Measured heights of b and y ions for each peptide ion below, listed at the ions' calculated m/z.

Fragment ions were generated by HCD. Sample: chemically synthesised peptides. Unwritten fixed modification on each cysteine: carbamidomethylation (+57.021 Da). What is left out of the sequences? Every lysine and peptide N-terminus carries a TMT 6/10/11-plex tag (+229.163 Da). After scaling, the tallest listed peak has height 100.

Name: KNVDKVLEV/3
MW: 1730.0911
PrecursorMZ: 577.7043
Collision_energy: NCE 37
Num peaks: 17
118.086 2 y1
247.129 2 y2
294.218 16 b1(2+)
351.239 18 b2(2+)
400.773 17 b3(2+)
458.287 100 b4(2+)
587.428 2 b1
636.916 11 b5(2+)
686.450 11 b6(2+)
701.471 2 b2
742.992 7 b7(2+)
807.513 3 b8(2+)
816.539 26 y5
915.566 7 b4
931.566 9 y6
1030.635 2 y7
1144.677 6 y8

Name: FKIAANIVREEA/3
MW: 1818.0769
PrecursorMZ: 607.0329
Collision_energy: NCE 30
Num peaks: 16
367.752 28 b2(2+)
377.239 11 b1
424.294 52 b3(2+)
459.812 53 b4(2+)
495.331 40 b5(2+)
504.241 8 y4
552.352 67 b6(2+)
603.310 12 y5
608.895 100 b7(2+)
658.429 44 b8(2+)
716.394 10 y6
721.930 27 y11(2+)
830.437 21 y7
901.474 26 y8
972.511 26 y9
1085.595 7 y10

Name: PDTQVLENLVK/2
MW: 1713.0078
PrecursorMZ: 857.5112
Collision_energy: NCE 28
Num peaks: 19
376.276 90 y1
442.250 100 b2
475.344 27 y2
543.298 13 b3
588.428 10 y3
671.356 22 b4
702.471 27 y4
770.425 33 b5
831.514 21 y5
883.509 20 b6
944.598 23 y6
1012.551 19 b7
1043.666 10 y7
1126.594 9 b8
1171.725 5 y8
1239.678 12 b9
1272.772 26 y9
1338.747 19 b10
1387.799 2 y10